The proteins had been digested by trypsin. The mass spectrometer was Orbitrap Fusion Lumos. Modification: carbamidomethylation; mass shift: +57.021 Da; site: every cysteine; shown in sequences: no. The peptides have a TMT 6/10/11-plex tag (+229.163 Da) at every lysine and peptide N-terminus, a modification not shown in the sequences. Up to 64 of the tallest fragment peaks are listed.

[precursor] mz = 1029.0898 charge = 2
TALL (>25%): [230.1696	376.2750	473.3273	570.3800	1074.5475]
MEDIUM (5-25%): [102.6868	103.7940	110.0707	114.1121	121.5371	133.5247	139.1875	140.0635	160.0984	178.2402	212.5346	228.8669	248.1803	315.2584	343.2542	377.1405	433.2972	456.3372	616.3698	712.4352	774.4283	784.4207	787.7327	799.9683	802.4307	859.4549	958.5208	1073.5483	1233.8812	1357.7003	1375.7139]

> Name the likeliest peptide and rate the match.
#1 ILCGEGVDTLSLPPK, probability 0.99

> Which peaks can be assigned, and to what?
y1 (376.2750); y2 (473.3273); y3 (570.3800); b1 (343.2542); b2 (456.3372); b3 (616.3698); b5 (802.4307); b6 (859.4549); b7 (958.5208); b8 (1073.5483); b5-H2O (784.4207); a1 (315.2584); whole tag (230.1696)

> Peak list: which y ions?
y1, y2 and y3.

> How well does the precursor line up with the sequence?
Expected m/z 1029.0895; deviation +0.3 ppm.

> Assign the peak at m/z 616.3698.
m/z 616.3698: b3, the first 3 residues (ILC), charge 1+.

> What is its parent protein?
Aldehyde dehydrogenase domain-containing protein (ALDH8A1, A0ABI7X8L8), residues 383 to 397.